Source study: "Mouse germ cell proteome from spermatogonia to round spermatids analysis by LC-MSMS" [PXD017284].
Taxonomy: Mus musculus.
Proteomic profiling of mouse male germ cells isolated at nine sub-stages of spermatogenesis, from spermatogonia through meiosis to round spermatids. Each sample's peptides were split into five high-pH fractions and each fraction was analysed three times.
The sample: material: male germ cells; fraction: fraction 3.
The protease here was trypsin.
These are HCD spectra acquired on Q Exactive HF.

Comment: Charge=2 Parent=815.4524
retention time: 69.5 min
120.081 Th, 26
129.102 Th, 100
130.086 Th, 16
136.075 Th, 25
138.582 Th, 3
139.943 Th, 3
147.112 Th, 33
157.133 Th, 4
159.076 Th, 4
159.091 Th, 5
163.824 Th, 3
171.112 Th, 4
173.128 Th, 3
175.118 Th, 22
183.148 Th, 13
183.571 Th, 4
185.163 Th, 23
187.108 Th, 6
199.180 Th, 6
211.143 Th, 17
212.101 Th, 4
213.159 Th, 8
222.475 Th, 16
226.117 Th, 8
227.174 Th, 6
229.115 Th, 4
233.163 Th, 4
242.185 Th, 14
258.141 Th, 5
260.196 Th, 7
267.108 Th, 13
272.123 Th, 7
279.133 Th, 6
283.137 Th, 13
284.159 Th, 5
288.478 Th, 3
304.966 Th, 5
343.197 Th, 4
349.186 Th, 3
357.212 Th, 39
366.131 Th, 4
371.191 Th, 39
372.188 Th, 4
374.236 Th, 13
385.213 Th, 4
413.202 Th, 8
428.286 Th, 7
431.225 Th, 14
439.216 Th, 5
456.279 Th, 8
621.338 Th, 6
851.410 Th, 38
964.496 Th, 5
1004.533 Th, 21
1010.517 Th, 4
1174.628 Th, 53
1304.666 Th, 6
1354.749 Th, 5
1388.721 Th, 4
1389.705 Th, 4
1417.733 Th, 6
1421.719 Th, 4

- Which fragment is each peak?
  y1 +K at 147.112; y3 +YE at 439.216; y7 at 851.410; y8 +L at 964.496; y10 +PL at 1174.628; y12 +DV at 1388.721; b2 +LK at 242.185; b3 +D at 357.212; b4 +V at 456.279; b12 at 1354.749; y1-H2O at 129.102; y1-NH3 at 130.086; y2-H2O at 258.141; a4 at 428.286; internal KDV at 343.197; internal PSLD at 413.202; imm. Y at 136.075

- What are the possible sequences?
  #1 LKDVPLLPSLDYEK | 99%

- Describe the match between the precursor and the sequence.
  Calculated m/z 815.4585 implies an error of -7.5 ppm.

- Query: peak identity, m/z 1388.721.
  m/z 1388.721 corresponds to y12, i.e. the last 12 residues (DVPLLPSLDYEK), charge 1+.

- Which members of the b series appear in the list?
  b2, b3, b4 and b12.